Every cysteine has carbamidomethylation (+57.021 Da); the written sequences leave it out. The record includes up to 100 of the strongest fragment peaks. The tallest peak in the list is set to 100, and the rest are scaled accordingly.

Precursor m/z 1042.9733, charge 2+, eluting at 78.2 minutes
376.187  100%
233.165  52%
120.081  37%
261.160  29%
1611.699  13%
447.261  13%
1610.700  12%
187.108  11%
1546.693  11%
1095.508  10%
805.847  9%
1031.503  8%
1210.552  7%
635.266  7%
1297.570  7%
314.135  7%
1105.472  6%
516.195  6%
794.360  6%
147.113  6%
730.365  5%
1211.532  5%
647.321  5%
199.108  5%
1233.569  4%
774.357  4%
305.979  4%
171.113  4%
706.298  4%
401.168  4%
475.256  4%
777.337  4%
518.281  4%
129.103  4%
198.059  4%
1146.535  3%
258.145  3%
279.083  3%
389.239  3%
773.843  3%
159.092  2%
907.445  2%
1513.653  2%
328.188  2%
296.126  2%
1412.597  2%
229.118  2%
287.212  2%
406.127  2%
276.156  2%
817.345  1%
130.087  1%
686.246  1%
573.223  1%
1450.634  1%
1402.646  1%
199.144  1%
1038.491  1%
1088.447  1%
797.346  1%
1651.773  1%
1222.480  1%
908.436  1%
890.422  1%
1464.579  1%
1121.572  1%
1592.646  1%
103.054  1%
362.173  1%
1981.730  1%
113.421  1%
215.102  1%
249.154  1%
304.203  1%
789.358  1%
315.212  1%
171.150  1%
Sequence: FIDVPTDSDGMIM[+15.9949]EELEK
ID confidence: high, 99%
Lower-ranked matches: none
Modifications: oxidation on M13; Bonds covered: 15 of 17; Source protein: Aminotransferase (CD630_36640, Q181R8); Organism: Clostridioides difficile; Neutral mass: 2083.932 Da; Order taken from the database: F1-I2, S8-D9
Peaks accounted for: imm F (120.081), y1-H2O (129.103), y1-NH3 (130.087), y1 (147.113), internal PT-CO (171.113), internal DV-CO (187.108), internal PT (199.108), internal DV (215.102), internal ID (229.118), a2 (233.165), y2-H2O (258.145), b2 (261.160), y2 (276.156), internal PTD-H2O (296.126), internal PTD (314.135), internal IDV (328.188), b3 (376.187), y3 (389.239), internal PTDS (401.168), internal M[+15.9949]EE (406.127), a4 (447.261), b4 (475.256), internal PTDSD (516.195), y4 (518.281), y5 (647.321), y6-CH4SO (730.365), y6-NH3 (777.337), y6 (794.360), y14-NH3++ (797.346), y14++ (805.847), y7-NH3 (890.422), y7 (907.445), y9-CH4SO (1031.503), y8 (1038.491), y9 (1095.508), y10-CH4SO (1146.535), y11-CH4SO (1233.569), y11 (1297.570), y12 (1412.597), y13 (1513.653), y14-CH4SO (1546.693), y14 (1610.700), y14 13C (1611.699)

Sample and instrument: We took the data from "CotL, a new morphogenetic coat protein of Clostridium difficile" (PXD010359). Sample species: Clostridioides difficile 630. Sample details: strain: 630; material: spores; extract: total spore proteins, urea 8 M. Proteolysis was carried out with trypsin. Run on Q Exactive HF, fragmented with HCD.